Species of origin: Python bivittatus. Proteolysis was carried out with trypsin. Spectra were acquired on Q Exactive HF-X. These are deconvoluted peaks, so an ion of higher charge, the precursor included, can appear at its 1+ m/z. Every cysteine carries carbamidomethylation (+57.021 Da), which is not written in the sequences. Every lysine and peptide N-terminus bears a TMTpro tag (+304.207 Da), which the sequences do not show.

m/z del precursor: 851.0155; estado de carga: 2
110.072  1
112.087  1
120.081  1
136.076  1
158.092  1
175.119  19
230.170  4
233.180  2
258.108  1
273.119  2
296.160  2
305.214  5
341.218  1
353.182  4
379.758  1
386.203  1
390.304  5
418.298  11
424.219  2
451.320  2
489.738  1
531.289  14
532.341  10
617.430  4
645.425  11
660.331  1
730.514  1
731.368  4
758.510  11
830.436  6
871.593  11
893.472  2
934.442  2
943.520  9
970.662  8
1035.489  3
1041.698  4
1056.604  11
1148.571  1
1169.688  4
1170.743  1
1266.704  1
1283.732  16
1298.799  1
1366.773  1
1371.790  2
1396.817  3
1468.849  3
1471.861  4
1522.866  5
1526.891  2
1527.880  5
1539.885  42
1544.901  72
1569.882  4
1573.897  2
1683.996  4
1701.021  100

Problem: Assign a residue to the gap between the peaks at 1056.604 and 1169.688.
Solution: Measured gap 113.084 versus residue mass 113.084: a match to leucine or isoleucine (L/I).

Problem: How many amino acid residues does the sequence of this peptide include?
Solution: 13 residues long.

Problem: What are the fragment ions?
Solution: y1 = 175.119, y5 = 531.289, y6 = 660.331, y7 = 731.368, y8 = 830.436, y9 = 943.520, y10 = 1056.604, y11 = 1169.688, y12 = 1283.732, b1 = 418.298, b2 = 532.341, b3 = 645.425, b4 = 758.510, b5 = 871.593, b6 = 970.662, b7 = 1041.698, b8 = 1170.743, b10 = 1298.799, y1-NH3 = 158.092, y2-NH3 = 273.119, y3-NH3 = 386.203, y12-NH3 = 1266.704, a1 = 390.304, a3 = 617.430, a4 = 730.514, parent = 1701.021, internal AEG = 258.108, internal NII = 341.218, immonium R-NH3 = 112.087, cleaved tag = 305.214

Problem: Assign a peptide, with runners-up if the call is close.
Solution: LNIIIVAEGAIDR - confident, 99%